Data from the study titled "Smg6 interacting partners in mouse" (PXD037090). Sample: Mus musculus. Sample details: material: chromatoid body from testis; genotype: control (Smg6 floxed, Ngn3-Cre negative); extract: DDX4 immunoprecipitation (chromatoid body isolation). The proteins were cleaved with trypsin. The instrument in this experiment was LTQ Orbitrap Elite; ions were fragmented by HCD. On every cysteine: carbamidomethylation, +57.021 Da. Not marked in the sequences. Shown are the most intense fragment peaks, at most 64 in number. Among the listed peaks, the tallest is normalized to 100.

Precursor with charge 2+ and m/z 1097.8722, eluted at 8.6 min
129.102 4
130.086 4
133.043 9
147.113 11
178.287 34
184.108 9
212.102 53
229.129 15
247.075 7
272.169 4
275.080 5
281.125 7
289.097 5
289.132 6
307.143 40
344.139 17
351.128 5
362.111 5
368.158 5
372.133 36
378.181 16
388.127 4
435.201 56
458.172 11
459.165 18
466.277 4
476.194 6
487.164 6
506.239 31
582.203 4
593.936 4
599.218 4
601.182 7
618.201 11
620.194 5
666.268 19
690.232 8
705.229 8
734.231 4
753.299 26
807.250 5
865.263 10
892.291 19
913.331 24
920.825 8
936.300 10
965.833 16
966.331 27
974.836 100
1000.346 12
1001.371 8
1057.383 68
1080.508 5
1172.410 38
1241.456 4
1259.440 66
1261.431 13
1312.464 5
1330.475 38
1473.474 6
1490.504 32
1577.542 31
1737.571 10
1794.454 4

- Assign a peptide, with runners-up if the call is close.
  {"MDPNCSCASDGSCSCAGACK": "high, 99%"}

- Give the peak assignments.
  y1 147.11
y2 307.14
y3 378.18
y4 435.20
y5 506.24
y6 666.27
y7 753.30
y8 913.33
y10 1057.38
y11 1172.41
y12 1259.44
y13 1330.48
y14 1490.50
y15 1577.54
y16 1737.57
y18(2+) 974.84
b2 247.08
b4 458.17
b5 618.20
b6 705.23
b7 865.26
b8 936.30
y1-H2O 129.10
y1-NH3 130.09
y2-H2O 289.13
y13-H2O 1312.46
y14-NH3 1473.47
y18-H2O(2+) 965.83
y18-NH3(2+) 966.33
internal PN-CO 184.11
internal PN 212.10
internal NC 275.08
internal CAG 289.10
internal NCS 362.11
internal PNC 372.13
internal PNCS 459.17
internal PNCSCA 690.23
imm C(cam) 133.04

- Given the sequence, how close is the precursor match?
  Error in ppm: -0.6 (calculated m/z 1097.8729).

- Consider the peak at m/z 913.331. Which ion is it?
  At m/z 913.331: y8, corresponding to the last 8 residues (CSCAGACK), charge 1+.